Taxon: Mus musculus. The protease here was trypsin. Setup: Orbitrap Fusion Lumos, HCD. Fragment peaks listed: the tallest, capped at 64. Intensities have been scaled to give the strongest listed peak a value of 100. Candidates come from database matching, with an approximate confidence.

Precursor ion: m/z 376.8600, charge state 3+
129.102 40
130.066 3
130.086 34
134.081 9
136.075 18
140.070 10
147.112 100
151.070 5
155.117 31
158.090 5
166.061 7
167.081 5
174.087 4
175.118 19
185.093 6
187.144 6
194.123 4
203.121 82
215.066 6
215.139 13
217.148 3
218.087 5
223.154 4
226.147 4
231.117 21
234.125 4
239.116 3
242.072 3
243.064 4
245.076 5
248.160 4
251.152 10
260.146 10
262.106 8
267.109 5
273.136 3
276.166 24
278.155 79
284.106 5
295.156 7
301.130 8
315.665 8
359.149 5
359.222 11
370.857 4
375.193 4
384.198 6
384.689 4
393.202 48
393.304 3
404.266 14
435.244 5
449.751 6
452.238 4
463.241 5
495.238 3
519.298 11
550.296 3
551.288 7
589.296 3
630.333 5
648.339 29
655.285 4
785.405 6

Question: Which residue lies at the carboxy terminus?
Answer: Arginine, symbol R.

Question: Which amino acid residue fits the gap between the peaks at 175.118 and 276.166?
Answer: The match is threonine (T): gap 101.048, residue mass 101.048.

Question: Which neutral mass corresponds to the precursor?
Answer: Evaluating 3 × (m/z − 1.00728) gives 1127.558 Da.

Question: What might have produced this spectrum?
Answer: ETLHEDKTR
How sure: very strong

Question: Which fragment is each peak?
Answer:
mz,ion
393.20,y6++
648.34,y5
276.17,y2
175.12,y1
404.27,y3
519.30,y4
260.15,y4++
315.67,y5-H2O++
449.75,y7++
785.41,y6
384.20,y6-H2O++
630.33,y5-H2O
158.09,y1-NH3
463.24,b4-H2O
370.86,precursor-H2O+++
384.69,y6-NH3++
194.12,y3-NH3++

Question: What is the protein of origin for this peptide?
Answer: Transport and Golgi organization protein 1 homolog (Mia3, Q8BI84), residues 523 to 531.

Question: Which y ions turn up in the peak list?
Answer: y1, y2, y3, y4, y5, y6 and y7.